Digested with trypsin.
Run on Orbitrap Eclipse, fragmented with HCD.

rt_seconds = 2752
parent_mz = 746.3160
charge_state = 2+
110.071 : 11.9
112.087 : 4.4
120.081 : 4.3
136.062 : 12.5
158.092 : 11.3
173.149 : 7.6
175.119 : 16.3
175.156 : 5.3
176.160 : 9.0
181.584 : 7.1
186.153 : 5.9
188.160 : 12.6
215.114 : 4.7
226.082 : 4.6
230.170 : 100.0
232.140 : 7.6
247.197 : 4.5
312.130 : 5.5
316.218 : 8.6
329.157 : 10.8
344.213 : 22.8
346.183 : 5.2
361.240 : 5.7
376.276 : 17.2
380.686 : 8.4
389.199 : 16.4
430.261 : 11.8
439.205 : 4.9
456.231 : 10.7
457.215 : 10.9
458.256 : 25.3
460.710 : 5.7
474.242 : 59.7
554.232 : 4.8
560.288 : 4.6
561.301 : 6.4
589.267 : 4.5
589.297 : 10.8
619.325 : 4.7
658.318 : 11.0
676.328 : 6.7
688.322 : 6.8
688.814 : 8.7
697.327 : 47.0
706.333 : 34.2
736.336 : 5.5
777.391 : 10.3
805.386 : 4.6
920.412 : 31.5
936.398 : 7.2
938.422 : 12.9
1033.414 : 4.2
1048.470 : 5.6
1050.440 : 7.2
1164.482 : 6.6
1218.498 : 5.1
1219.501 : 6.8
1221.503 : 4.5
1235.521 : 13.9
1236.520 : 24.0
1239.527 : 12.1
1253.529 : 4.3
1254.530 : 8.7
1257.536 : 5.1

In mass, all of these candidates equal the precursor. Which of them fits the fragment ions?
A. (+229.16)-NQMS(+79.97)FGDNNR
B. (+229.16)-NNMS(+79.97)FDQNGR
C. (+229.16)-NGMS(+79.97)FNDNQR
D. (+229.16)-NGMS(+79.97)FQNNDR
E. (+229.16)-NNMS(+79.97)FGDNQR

It's B: (+229.16)-NNMS(+79.97)FDQNGR. b and y ions that find a matching peak: 2 for A, 9 for B, 2 for C, 2 for D and 6 for E.

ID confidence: 0.99
Labelled peaks:
mz,ion
112.087,immonium R-17
120.081,immonium F
158.092,y1-17
175.119,y1
215.114,y2-17
230.170,whole tag
232.140,y2
316.218,a1
329.157,y3-17
344.213,b1
346.183,y3
430.261,a2
456.231,y4-18
457.215,y4-17
458.256,b2
474.242,y4
561.301,a3
589.267,y5
589.297,b3
658.318,b4-98
697.327,precursor-98^2+
736.336,y6
805.386,b5-98
920.412,b6-98
936.398,y8-98
1048.470,b7-98
1050.440,y9-98